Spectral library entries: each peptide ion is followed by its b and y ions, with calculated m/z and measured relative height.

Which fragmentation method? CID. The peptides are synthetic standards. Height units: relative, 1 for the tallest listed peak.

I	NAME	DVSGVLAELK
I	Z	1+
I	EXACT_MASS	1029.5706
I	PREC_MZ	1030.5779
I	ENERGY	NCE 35
# mz,rel_int,Annotation
359.156,0.050,b4
389.239,0.110,y3
458.225,0.200,b5
460.277,0.330,y4
571.309,0.290,b6
573.361,0.470,y5
642.346,0.410,b7
672.429,0.310,y6
729.451,0.280,y7
771.388,1.000,b8
816.483,0.520,y8
884.472,0.510,b9
915.551,0.920,y9

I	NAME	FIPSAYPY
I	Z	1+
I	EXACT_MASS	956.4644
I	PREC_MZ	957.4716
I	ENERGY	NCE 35
# mz,rel_int,Annotation
279.134,0.010,y2
442.197,0.070,y3
516.282,0.050,b5
679.345,1.000,b6
697.319,0.550,y6
776.398,0.180,b7

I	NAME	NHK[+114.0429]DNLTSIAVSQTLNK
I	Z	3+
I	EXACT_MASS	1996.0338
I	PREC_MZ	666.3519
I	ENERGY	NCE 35
# mz,rel_int,Annotation
247.627,0.020,b3^2+
252.109,0.040,b2
261.156,0.200,y2
305.141,0.020,b4^2+
345.693,0.030,y6^2+
362.162,0.020,b5^2+
374.240,0.120,y3
395.227,0.020,y7^2+
418.704,0.050,b6^2+
430.745,0.030,y8^2+
469.228,0.140,b7^2+
475.287,0.240,y4
487.287,0.040,y9^2+
494.247,0.070,b3
512.744,0.100,b8^2+
530.803,0.070,y10^2+
569.286,0.680,b9^2+
581.327,0.090,y11^2+
603.346,0.430,y5
604.805,1.000,b10^2+
609.274,0.180,b4
637.869,0.100,y12^2+
654.339,0.970,b11^2+
690.378,0.720,y6
694.891,0.010,y13^2+
697.855,0.620,b12^2+
723.317,0.040,b5
752.404,0.040,y14^2+
761.884,0.320,b13^2+
789.446,0.840,y7
812.408,0.340,b14^2+
836.401,0.080,b6
860.484,0.840,y8
868.950,0.460,b15^2+
873.473,0.040,y15^2+
925.971,0.630,b16^2+
937.449,0.070,b7
942.003,0.040,y16^2+
973.568,0.100,y9
1024.481,0.030,b8
1060.600,0.100,y10
1137.565,0.020,b9
1161.647,0.020,y11
1208.602,0.010,b10
1307.670,0.010,b11

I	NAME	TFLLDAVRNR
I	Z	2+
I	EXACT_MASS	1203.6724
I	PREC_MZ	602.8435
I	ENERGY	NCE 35
# mz,rel_int,Annotation
175.119,0.200,y1
249.123,0.422,b2
289.162,0.133,y2
308.188,1.000,y5^2+
362.207,0.289,b3
365.701,0.089,y6^2+
422.243,0.111,y7^2+
445.263,0.089,y3
458.766,0.178,b8^2+
475.292,0.089,b4
478.785,0.289,y8^2+
515.788,0.089,b9^2+
544.331,0.200,y4
552.320,0.156,y9^2+
590.318,0.400,b5
615.369,0.311,y5
661.356,0.044,b6
730.395,0.200,y6
760.424,0.067,b7
843.480,0.111,y7
916.525,0.156,b8
956.564,0.022,y8
1030.568,0.133,b9

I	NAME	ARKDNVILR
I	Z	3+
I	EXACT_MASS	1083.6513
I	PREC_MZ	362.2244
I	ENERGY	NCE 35
# mz,rel_int,Annotation
175.119,0.130,y1
201.147,0.050,y3^2+
228.146,0.050,b2
236.137,0.060,b4^2+
250.681,0.020,y4^2+
288.203,0.510,y2
293.159,0.090,b5^2+
342.693,0.200,b6^2+
356.240,0.310,b3
399.235,0.090,b7^2+
401.287,1.000,y3
429.264,0.030,y7^2+
455.777,0.040,b8^2+
471.267,0.070,b4
500.355,0.120,y4
585.310,0.040,b5
614.398,0.030,y5
684.379,0.020,b6

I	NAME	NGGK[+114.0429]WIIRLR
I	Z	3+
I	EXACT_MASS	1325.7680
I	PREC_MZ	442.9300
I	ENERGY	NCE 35
# mz,rel_int,Annotation
144.605,0.022,y2^2+
172.072,0.043,b2
175.119,0.032,y1
222.656,0.032,y3^2+
229.093,0.022,b3
279.198,0.097,y4^2+
288.203,0.022,y2
329.159,0.011,b5^2+
335.740,0.204,y5^2+
385.701,0.032,b6^2+
428.779,0.924,y6^2+
471.231,0.022,b4
549.848,0.355,y7^2+
557.388,0.022,y4
576.835,0.011,b9^2+
578.359,0.473,y8^2+
606.870,1.000,y9^2+
657.310,0.011,b5

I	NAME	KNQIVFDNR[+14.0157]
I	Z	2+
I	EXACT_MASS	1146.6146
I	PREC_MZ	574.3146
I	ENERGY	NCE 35
# mz,rel_int,Annotation
189.135,0.020,y1
243.145,0.090,b2
303.178,0.840,y2
371.204,0.020,b3
418.204,0.060,y3
484.288,0.060,b4
510.267,0.050,y8^2+
565.273,0.980,y4
583.356,0.030,b5
664.341,0.420,y5
730.425,0.030,b6
777.425,0.260,y6
845.452,1.000,b7
905.484,0.180,y7
1019.527,0.540,y8

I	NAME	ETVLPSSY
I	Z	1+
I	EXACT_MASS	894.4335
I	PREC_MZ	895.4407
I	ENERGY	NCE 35
# mz,rel_int,Annotation
269.113,0.020,y2
330.166,0.020,b3
356.145,0.020,y3
443.250,0.040,b4
453.198,1.000,y4
540.303,0.020,b5
566.282,0.180,y5
627.335,0.030,b6
665.350,0.040,y6
714.367,0.250,b7
766.398,0.010,y7